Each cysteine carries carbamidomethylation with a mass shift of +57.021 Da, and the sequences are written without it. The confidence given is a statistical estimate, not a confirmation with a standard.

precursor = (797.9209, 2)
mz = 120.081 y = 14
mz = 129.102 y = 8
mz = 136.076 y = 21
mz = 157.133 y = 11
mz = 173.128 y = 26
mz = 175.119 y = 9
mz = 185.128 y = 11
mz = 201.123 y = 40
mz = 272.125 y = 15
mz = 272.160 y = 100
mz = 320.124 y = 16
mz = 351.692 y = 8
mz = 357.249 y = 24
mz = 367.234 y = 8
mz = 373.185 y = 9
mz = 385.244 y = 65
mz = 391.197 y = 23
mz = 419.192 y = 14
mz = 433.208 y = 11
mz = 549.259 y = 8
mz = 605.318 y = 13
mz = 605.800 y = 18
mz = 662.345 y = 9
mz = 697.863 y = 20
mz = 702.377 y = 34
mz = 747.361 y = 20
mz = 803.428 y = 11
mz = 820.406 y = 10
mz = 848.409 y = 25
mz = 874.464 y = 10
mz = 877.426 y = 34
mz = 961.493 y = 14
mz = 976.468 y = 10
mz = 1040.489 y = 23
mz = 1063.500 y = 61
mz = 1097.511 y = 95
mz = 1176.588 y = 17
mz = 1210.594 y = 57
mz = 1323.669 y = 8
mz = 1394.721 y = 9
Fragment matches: {"605.32": "y6", "820.41": "y8", "877.43": "y9", "1040.49": "y10", "1097.51": "y11", "549.26": "y11++", "1210.59": "y12", "605.80": "y12++", "1323.67": "y13", "662.35": "y13++", "1394.72": "y14", "697.86": "y14++", "201.12": "b2", "272.16": "b3", "385.24": "b4", "185.13": "y2-H2O", "367.23": "b4-H2O", "173.13": "a2", "357.25": "a4", "391.20": "int. IGYG", "136.08": "imm(Y)"}
Sequence: TVAIIGYGSQGHAHAL
Confidence: 99%
Calculated monoisotopic mass: 1593.8263 Da; Mass error: +0.6 ppm; Share of listed intensity explained: 66%; Cleavages seen: 8 of 15

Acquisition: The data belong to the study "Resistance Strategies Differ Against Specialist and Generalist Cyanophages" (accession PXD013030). The digesting enzyme was trypsin. Data were collected with HCD fragmentation on Q Exactive.